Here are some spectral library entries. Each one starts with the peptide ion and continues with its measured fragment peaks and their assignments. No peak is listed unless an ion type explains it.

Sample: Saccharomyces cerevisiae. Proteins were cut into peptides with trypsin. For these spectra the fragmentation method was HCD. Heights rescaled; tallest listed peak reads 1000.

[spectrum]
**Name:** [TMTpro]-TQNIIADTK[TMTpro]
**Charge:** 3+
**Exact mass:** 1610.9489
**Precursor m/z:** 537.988
157.1334 (18) <internal IA-CO>
185.1281 (15) <internal IA>
217.0816 (14) <internal DT>
305.2144 (40) <tag ion>
325.1958 (31) <y3-H2O++>
360.7144 (16) <y4-H2O++>
406.2626 (124) <b1>
451.3206 (176) <y1>
516.3116 (15) <b2-H2O>
534.3216 (256) <b2>
534.3566 (25) <y2-H2O>
552.3686 (197) <y2>
620.3698 (59) <a3>
648.3646 (1000) <b3>
667.3960 (210) <y3>
720.4211 (102) <y4-H2O>
733.4539 (110) <a4>
738.4327 (327) <y4>
761.4485 (425) <b4>
833.5067 (31) <y5-H2O>
851.5165 (103) <y5>
874.5328 (31) <b5>
Certainty: confident, 99%

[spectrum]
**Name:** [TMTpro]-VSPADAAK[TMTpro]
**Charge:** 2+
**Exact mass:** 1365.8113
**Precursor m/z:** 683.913
284.1238 (36) <internal PAD>
305.2142 (332) <tag ion>
355.1609 (29) <internal PADA>
371.1561 (46) <internal SPAD>
376.2881 (415) <a1>
404.2831 (1000) <b1>
426.1984 (31) <internal PADAA>
451.3203 (483) <y1>
463.3203 (65) <a2>
473.3052 (36) <b2-H2O>
491.3152 (683) <b2>
522.3575 (300) <y2>
593.3949 (807) <y3>
631.4103 (48) <a4>
659.4056 (142) <b4>
674.9088 (94) <parent-H2O++>
708.4217 (256) <y4>
774.4324 (799) <b5>
779.4589 (100) <y5>
845.4694 (285) <b6>
858.5014 (29) <y6-H2O>
876.5114 (932) <y6>
888.5117 (30) <a7>
916.5067 (315) <b7>
945.5328 (61) <y7-H2O>
963.5436 (978) <y7>
Certainty: confident, 99%

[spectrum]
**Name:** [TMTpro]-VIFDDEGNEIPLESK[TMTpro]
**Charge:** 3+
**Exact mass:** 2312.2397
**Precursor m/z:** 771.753
120.0805 (64) <Imm-F>
172.0714 (50) <internal GN>
183.1487 (267) <internal IP-CO>
211.1435 (138) <internal IP>
226.0816 (66) <internal NE-H2O>
231.0607 (29) <internal DD>
244.0924 (67) <internal NE>
245.0765 (87) <internal DE>
263.1024 (31) <internal FD>
283.1030 (33) <internal EGN-H2O>
301.1134 (76) <internal EGN>
305.2138 (96) <tag ion>
340.1861 (65) <internal EIP>
360.1033 (33) <internal DDE>
376.2880 (53) <a1>
378.1286 (63) <internal FDD>
404.2825 (310) <b1>
439.2690 (208) <y5++>
451.3200 (272) <y1>
517.3666 (396) <b2>
538.3517 (324) <y2>
649.3839 (59) <y3-H2O>
664.4349 (261) <b3>
667.3949 (414) <y3>
779.4619 (283) <b4>
780.4761 (154) <y4>
877.5301 (1000) <y5>
894.4886 (454) <b5>
995.5328 (44) <a6>
1023.5302 (247) <b6>
1080.5522 (259) <b7>
1194.5940 (164) <b8>
1295.6423 (79) <a9>
1323.6385 (370) <b9>
1436.7211 (97) <b10>
Certainty: confident, 99%